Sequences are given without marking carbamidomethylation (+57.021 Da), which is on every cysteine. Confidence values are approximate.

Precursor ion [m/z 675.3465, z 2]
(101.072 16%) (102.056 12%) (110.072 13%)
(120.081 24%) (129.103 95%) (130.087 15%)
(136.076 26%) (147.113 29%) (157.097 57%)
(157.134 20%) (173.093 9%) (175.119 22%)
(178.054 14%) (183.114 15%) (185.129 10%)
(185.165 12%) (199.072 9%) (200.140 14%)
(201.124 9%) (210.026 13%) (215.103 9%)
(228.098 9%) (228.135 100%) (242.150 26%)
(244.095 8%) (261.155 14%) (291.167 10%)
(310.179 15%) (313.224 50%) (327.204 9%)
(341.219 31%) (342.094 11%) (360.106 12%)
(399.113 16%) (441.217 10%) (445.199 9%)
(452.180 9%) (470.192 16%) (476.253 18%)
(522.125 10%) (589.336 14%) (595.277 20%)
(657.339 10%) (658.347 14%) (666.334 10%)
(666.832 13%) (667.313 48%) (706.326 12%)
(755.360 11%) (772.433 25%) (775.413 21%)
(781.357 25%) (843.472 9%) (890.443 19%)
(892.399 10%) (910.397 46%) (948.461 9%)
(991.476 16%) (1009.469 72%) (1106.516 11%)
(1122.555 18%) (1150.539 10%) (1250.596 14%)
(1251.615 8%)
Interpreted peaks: 102.06 -> E immonium | 129.10 -> a2 | 130.09 -> y1-NH3 | 136.08 -> Y immonium | 147.11 -> y1 | 157.10 -> b2 | 157.13 -> int AI-CO | 185.13 -> int AI | 200.14 -> a3 | 228.14 -> b3 | 242.15 -> int GAI | 244.10 -> int EN | 310.18 -> y2 | 313.22 -> a4 | 341.22 -> b4 | 441.22 -> y3 | 470.19 -> int ENPE | 666.33 -> prec-H2O(2+) | 666.83 -> prec-NH3(2+) | 667.31 -> y5 | 781.36 -> y6 | 910.40 -> y7 | 1009.47 -> y8 | 1122.56 -> y9
Top candidate: VGAIVENPEMYK (prob. 0.99)
Modifications: none | Formula: C60H96N14O19S | Precursor error: +6.5 ppm | Matched intensity: 59% | Observed mass: 1348.678 Da

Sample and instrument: Sample species: Cohnella sp. Conditions of this sample: strain: 56 VKM B-36720; genome: JAZDQE000000000; material: culture supernatant (secretome); extract: in-gel tryptic digest. Peptides were generated by digestion with trypsin. These are HCD spectra acquired on Q Exactive HF.